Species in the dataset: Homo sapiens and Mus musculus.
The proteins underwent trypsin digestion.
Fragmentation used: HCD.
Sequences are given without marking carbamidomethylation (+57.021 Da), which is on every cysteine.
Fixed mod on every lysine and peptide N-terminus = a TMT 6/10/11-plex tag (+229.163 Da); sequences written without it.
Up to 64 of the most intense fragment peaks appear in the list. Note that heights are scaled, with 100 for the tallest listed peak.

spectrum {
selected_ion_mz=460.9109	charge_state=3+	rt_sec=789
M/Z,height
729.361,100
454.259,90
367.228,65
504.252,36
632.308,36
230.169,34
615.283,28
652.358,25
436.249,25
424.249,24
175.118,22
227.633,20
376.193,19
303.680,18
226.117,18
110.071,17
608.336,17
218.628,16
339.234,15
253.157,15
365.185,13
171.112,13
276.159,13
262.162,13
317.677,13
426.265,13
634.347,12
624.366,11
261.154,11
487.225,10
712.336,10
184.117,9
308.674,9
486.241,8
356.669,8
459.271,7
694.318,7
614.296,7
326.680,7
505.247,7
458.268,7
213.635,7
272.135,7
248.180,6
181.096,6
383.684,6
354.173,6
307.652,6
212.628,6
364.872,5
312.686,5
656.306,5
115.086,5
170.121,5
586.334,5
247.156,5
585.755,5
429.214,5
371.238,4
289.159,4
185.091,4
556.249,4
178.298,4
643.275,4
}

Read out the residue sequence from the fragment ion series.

The precursor ion at m/z 460.9109 carries charge 3+, so its neutral mass is 1379.711 Da.

y ladder as read from the C-terminus, with water plus a proton (19.018) as the base:
y1 175.118: +156.100 = R
y2 289.159: +114.041 = N
y3 376.193: +87.034 = S
y4 504.252: +128.059 = Q
y5 632.308: +128.056 = Q
y6 729.361: +97.053 = P
MH+ exceeds the last y ion by 651.36, corresponding to a stretch of undetermined residues

b series, N-terminal residue first, counted from a proton (1.007):
b1 367.228: +366.221 = H with the terminal +229.16
b2 454.259: +87.031 = S
b4 652.358: +198.099 = possibly P + T (order not shown)

These singly charged ions give only part of the sequence: HS[gap 198.099]PQQSNR.

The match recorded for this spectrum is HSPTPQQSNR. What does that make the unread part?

The gap of 198.099 is PT, calculated 198.100.
Calculated mass 1379.711 Da; observed 1379.711 Da.

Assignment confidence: 99%
Peaks accounted for:
y1 175.12
y2 289.16
y3 376.19
y4 504.25
y5 632.31
y6 729.36
y6++ 365.19
b1 367.23
b1++ 184.12
b2 454.26
b2++ 227.63
b3++ 276.16
b4 652.36
b4++ 326.68
y2-NH3 272.14
y4-H2O 486.24
y4-NH3 487.23
y5-H2O 614.30
y5-NH3 615.28
y5-H2O++ 307.65
y6-NH3 712.34
y6-NH3++ 356.67
b2-H2O 436.25
b2-H2O++ 218.63
b4-H2O 634.35
b4-H2O++ 317.68
a1 339.23
a2 426.27
a4 624.37
internal SP 185.09
internal PQ 226.12
internal PQQ 354.17
imm(H) 110.07
whole tag 230.17